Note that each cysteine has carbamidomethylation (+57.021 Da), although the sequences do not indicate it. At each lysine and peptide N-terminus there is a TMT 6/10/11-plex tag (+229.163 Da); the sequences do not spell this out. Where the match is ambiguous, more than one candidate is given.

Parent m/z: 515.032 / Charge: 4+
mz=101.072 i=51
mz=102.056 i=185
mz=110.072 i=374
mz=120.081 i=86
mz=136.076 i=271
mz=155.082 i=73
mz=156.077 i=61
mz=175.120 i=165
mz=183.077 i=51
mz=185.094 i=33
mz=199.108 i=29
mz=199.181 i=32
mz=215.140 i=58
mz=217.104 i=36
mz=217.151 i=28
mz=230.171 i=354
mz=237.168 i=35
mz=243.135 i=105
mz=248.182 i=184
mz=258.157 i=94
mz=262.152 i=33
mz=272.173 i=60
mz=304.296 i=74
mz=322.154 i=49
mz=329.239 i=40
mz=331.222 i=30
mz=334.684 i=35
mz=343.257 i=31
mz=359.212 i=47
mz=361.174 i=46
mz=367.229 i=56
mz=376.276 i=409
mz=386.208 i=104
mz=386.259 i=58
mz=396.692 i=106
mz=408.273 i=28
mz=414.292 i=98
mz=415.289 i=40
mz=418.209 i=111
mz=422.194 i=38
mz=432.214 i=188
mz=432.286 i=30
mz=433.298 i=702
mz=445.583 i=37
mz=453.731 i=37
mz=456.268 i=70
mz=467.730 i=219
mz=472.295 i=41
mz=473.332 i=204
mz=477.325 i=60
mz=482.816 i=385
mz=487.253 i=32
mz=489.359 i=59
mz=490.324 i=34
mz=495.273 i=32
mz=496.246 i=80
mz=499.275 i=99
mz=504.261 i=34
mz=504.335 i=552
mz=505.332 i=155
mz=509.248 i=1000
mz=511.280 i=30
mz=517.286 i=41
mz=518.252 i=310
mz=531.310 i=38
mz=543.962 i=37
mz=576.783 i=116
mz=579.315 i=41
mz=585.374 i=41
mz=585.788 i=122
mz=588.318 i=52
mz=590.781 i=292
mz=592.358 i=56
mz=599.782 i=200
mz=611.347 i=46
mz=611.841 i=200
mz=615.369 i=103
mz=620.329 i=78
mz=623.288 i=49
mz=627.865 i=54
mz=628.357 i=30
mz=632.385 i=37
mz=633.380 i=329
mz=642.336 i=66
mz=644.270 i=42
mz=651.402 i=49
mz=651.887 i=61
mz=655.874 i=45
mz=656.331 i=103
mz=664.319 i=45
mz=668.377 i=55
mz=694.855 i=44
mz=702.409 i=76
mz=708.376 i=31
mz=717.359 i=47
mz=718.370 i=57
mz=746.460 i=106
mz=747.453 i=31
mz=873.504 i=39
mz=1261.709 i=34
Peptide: HCHGAAATYILEAGK, probability 99%
Formula: C85[13C]8H147N23[15N]2O25S | Theoretical neutral mass: 2056.0930 Da
Marked peaks: 376.276 [y1]; 433.298 [y2]; 217.151 [y2^2+]; 504.335 [y3]; 633.380 [y4]; 746.460 [y5]; 367.229 [b1]; 664.319 [b3]; 361.174 [b4^2+]; 396.692 [b5^2+]; 432.214 [b6^2+]; 467.730 [b7^2+]; 518.252 [b8^2+]; 599.782 [b9^2+]; 656.331 [b10^2+]; 415.289 [y2-H2O]; 615.369 [y4-H2O]; 509.248 [b2-H2O]; 590.781 [b9-H2O^2+]; 215.140 [internal-LE-CO]; 243.135 [internal-LE]; 102.056 [imm E]; 110.072 [imm H]; 136.076 [imm Y]; 230.171 [cleaved tag]

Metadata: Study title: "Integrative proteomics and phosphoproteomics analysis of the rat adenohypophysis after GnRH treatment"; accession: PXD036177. Organism(s): Rattus norvegicus. Sample details: material: adenohypophysis; multiplexed conditions: negative control and GnRH (gonadorelin) treated. The enzyme used for digestion was trypsin. Peptides were fragmented with HCD and the spectra were recorded on Q Exactive HF.